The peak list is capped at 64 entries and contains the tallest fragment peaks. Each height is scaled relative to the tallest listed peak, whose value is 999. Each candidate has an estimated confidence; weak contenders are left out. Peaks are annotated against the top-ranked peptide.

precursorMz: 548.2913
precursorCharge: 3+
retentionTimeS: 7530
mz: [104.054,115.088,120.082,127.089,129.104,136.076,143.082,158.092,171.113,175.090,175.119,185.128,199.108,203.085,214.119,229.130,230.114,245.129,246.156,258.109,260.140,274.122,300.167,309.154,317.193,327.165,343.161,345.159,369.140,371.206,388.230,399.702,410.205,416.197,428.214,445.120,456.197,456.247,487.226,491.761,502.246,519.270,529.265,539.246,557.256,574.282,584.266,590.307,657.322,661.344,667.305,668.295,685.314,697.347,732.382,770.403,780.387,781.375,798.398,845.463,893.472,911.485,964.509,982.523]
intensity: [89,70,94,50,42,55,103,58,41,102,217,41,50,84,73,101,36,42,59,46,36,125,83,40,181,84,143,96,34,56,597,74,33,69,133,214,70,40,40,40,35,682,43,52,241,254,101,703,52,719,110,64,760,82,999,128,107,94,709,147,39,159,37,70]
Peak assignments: 175.119 y1; 246.156 y2; 317.193 y3; 388.230 y4; 519.270 y5; 260.140 y5++; 590.307 y6; 661.344 y7; 732.382 y8; 845.463 y9; 199.108 b2; 428.214 b4; 557.256 b5; 685.314 b6; 798.398 b7; 911.485 b8; 982.523 b9; 158.092 y1-NH3; 229.130 y2-NH3; 300.167 y3-NH3; 371.206 y4-NH3; 502.246 y5-NH3; 410.205 b4-H2O; 539.246 b5-H2O; 667.305 b6-H2O; 668.295 b6-NH3; 780.387 b7-H2O; 781.375 b7-NH3; 893.472 b8-H2O; 964.509 b9-H2O; 171.113 a2; 529.265 a5; 657.322 a6; 770.403 a7; 143.082 internal-AA; 175.090 internal-AM-CO; 185.128 internal-LA; 203.085 internal-AM; 214.119 internal-AAA; 230.114 internal-TQ; 258.109 internal-QE; 274.122 internal-AAM; 309.154 internal-PTQ-H2O; 327.165 internal-PTQ; 345.159 internal-AAAM; 584.266 internal-PTQEQ; 697.347 internal-PTQEQL; 104.054 imm M
Sequence: TPTQEQLLAAAMAAAR - 95%
Formula: C69H119N21O23S | Mass error: +0.7 ppm | Explained intensity: 87% | Source protein: Adipocyte enhancer-binding protein 1 (AEBP1, Q8IUX7) | Position in protein: 778-793 | Taxon: Homo sapiens | Observed mass: 1641.852 Da | Order taken from the database: T1-P2, T3-Q4

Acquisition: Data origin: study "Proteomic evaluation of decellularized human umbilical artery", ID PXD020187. Taxonomy: Homo sapiens. Sample details: material: umbilical artery; treatment: native (not decellularized). The digest was prepared with trypsin. These are HCD spectra acquired on LTQ.